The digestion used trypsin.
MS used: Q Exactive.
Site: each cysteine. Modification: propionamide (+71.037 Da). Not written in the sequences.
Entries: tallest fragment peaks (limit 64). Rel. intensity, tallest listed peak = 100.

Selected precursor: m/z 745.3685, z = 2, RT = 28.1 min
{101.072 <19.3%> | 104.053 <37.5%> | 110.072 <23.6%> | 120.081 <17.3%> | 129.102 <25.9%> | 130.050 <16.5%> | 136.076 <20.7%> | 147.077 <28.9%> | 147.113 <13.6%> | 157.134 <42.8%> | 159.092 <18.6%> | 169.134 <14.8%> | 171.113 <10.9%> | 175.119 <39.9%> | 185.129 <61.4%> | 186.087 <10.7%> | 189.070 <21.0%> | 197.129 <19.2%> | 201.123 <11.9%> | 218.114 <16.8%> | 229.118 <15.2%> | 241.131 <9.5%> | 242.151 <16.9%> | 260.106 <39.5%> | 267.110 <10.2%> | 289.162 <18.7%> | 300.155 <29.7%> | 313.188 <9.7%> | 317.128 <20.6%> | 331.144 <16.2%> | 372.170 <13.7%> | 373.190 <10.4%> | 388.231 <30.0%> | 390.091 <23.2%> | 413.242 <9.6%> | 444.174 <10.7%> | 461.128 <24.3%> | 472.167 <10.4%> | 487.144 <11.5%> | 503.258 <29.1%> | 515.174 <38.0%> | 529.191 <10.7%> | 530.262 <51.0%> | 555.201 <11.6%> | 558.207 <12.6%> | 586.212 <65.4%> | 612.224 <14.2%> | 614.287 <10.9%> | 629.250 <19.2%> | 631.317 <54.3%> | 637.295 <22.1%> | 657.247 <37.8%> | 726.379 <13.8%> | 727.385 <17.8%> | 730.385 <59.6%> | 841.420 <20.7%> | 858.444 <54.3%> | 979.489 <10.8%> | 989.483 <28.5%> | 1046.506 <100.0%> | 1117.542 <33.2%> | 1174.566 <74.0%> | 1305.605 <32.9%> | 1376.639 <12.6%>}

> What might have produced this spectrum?
IAMGAGMQVQDVNR
Confidence: confident

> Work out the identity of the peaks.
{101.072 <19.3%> immonium Q | 104.053 <37.5%> immonium M | 110.072 <23.6%> ? | 120.081 <17.3%> ? | 129.102 <25.9%> ? | 130.050 <16.5%> ? | 136.076 <20.7%> ? | 147.077 <28.9%> ? | 147.113 <13.6%> ? | 157.134 <42.8%> a2 | 159.092 <18.6%> ? | 169.134 <14.8%> ? | 171.113 <10.9%> ? | 175.119 <39.9%> y1 | 185.129 <61.4%> b2 | 186.087 <10.7%> int(GAG) | 189.070 <21.0%> int(MG) | 197.129 <19.2%> ? | 201.123 <11.9%> ? | 218.114 <16.8%> ? | 229.118 <15.2%> ? | 241.131 <9.5%> ? | 242.151 <16.9%> ? | 260.106 <39.5%> int(MQ) | 267.110 <10.2%> ? | 289.162 <18.7%> y2 | 300.155 <29.7%> ? | 313.188 <9.7%> ? | 317.128 <20.6%> int(GMQ) | 331.144 <16.2%> int(AMGA) | 372.170 <13.7%> ? | 373.190 <10.4%> b4 | 388.231 <30.0%> y3 | 390.091 <23.2%> ? | 413.242 <9.6%> ? | 444.174 <10.7%> ? | 461.128 <24.3%> ? | 472.167 <10.4%> ? | 487.144 <11.5%> ? | 503.258 <29.1%> y4 | 515.174 <38.0%> ? | 529.191 <10.7%> ? | 530.262 <51.0%> ? | 555.201 <11.6%> ? | 558.207 <12.6%> ? | 586.212 <65.4%> ? | 612.224 <14.2%> ? | 614.287 <10.9%> ? | 629.250 <19.2%> ? | 631.317 <54.3%> y5 | 637.295 <22.1%> ? | 657.247 <37.8%> ? | 726.379 <13.8%> ? | 727.385 <17.8%> ? | 730.385 <59.6%> y6 | 841.420 <20.7%> ? | 858.444 <54.3%> y7 | 979.489 <10.8%> ? | 989.483 <28.5%> y8 | 1046.506 <100.0%> y9 | 1117.542 <33.2%> y10 | 1174.566 <74.0%> y11 | 1305.605 <32.9%> y12 | 1376.639 <12.6%> y13}

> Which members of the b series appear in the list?
b2 and b4.

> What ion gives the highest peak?
The signal at m/z 1046.506 is annotated y9: the last 9 residues (GMQVQDVNR), charge 1+.

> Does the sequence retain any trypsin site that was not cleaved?
Count: 0.

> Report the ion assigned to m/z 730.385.
At m/z 730.385: y6, corresponding to the last 6 residues (VQDVNR), charge 1+.